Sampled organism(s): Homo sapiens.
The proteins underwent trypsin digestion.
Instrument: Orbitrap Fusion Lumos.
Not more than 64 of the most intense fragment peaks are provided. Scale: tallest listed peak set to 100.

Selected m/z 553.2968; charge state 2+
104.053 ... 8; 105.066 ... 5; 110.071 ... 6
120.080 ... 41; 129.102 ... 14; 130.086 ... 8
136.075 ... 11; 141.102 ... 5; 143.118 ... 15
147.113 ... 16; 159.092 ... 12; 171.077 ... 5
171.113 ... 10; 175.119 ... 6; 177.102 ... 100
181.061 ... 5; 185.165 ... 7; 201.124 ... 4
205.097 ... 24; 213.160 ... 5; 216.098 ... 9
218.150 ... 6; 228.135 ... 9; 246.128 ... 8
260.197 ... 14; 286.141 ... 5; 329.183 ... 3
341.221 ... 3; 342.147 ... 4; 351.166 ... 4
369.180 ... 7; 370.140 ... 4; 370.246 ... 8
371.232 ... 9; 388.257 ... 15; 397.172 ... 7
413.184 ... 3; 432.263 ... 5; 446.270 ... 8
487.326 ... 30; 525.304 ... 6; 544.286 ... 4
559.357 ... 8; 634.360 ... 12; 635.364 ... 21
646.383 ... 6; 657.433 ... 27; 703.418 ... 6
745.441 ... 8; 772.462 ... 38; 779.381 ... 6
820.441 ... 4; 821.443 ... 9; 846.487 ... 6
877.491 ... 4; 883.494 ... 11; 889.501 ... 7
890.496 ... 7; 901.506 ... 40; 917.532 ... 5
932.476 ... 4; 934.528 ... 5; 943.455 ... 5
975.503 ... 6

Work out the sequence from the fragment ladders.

The precursor sits at m/z 553.2968 with charge 2+, so the neutral mass is 1104.579 Da.

y series read C-terminus first; origin at water plus a proton (19.018):
y1 147.113: +128.095 = K
y2 260.197: +113.084 = L/I
y3 388.257: +128.060 = Q
y4 487.326: +99.069 = V
y6 657.433: +170.107 = possibly A + V, or G + L/I
y7 772.462: +115.029 = D
y8 901.506: +129.044 = E
The last y ion falls 204.08 short of MH+, which corresponds to possibly F + G

So far the sequence reads <gap 204.08>ED<gap 170.107>VQLK, with masses in place of the unread parts. Mass does not tell L from I, so L stands for either.

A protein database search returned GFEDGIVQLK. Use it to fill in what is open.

GF accounts for the 204.08 gap (calc. 204.090).
GI accounts for the 170.107 gap (calc. 170.106).
Whole peptide: calculated 1104.582 Da, measured 1104.579.

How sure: near certain
Interpreted peaks:
a(2)+: 177.102
imm. F: 120.080
y(8)+: 901.506
y(7)+: 772.462
y(4)+: 487.326
y(6)+: 657.433
b(2)+: 205.097
y(1)+: 147.113
y(3)+: 388.257
int. GI-CO: 143.118
y(1)-H2O+: 129.102
y(2)+: 260.197
y(8)-H2O+: 883.494
int. GI: 171.113
y(3)-NH3+: 371.232
int. VQ: 228.135
y(1)-NH3+: 130.086
y(3)-H2O+: 370.246
int. IV-CO: 185.165
int. IV: 213.160
int. DGI: 286.141
parent-H2O++: 544.286
int. IVQ: 341.221